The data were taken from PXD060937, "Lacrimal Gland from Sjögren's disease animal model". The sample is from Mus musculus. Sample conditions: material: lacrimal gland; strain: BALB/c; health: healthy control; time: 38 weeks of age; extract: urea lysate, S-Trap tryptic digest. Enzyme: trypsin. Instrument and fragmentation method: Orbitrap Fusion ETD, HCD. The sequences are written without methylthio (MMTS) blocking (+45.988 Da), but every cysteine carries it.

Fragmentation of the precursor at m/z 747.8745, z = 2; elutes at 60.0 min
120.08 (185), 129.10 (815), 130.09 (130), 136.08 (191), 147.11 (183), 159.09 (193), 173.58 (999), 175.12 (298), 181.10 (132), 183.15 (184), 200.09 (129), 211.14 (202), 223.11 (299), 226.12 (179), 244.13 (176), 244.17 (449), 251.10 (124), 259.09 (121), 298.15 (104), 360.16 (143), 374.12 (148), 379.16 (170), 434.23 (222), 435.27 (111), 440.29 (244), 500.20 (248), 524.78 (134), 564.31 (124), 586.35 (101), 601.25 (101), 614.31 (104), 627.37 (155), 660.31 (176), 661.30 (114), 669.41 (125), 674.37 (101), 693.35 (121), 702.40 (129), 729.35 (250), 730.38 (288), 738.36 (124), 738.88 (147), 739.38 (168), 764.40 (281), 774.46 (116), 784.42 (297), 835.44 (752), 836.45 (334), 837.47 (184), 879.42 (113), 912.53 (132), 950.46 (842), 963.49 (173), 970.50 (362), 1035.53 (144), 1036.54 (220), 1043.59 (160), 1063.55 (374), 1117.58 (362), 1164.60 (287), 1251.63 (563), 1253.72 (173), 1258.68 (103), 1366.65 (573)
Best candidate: KDSTLDAAEEIFR [0.99]
Mods: none | Share of listed intensity explained: 35% | Bonds covered: 11 of 12 | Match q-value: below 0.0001 | From protein: Kynurenine--oxoglutarate transaminase 3 (Kyat3, Q71RI9) | Residues: 436-448 | Neutral mass: 1493.734 Da | Order not shown by the fragments: I11-F12
Peak assignments:
120.08 185 imm F
129.10 815 ?
130.09 130 ?
136.08 191 ?
147.11 183 ?
159.09 193 ?
173.58 999 ?
175.12 298 y1
181.10 132 ?
183.15 184 ?
200.09 129 ?
211.14 202 ?
223.11 299 ?
226.12 179 b2-H2O
244.13 176 b2
244.17 449 ?
251.10 124 ?
259.09 121 ?
298.15 104 ?
360.16 143 ?
374.12 148 ?
379.16 170 ?
434.23 222 ?
435.27 111 y3
440.29 244 ?
500.20 248 ?
524.78 134 ?
564.31 124 y4
586.35 101 ?
601.25 101 ?
614.31 104 ?
627.37 155 ?
660.31 176 b6
661.30 114 ?
669.41 125 ?
674.37 101 ?
693.35 121 y5
702.40 129 ?
729.35 250 ?
730.38 288 ?
738.36 124 ?
738.88 147 p-H2O^2
739.38 168 p-NH3^2
764.40 281 y6
774.46 116 ?
784.42 297 ?
835.44 752 y7
836.45 334 ?
837.47 184 ?
879.42 113 ?
912.53 132 ?
950.46 842 y8
963.49 173 ?
970.50 362 ?
1035.53 144 ?
1036.54 220 ?
1043.59 160 ?
1063.55 374 y9
1117.58 362 ?
1164.60 287 y10
1251.63 563 y11
1253.72 173 ?
1258.68 103 ?
1366.65 573 y12
Looks chimeric with: SYQFWDTQPVPK [z=2] - y1 at 147.11, y2 at 244.17, b2 at 251.10, b3 at 379.16, y4 at 440.29, y7 at 784.42, y8 at 970.50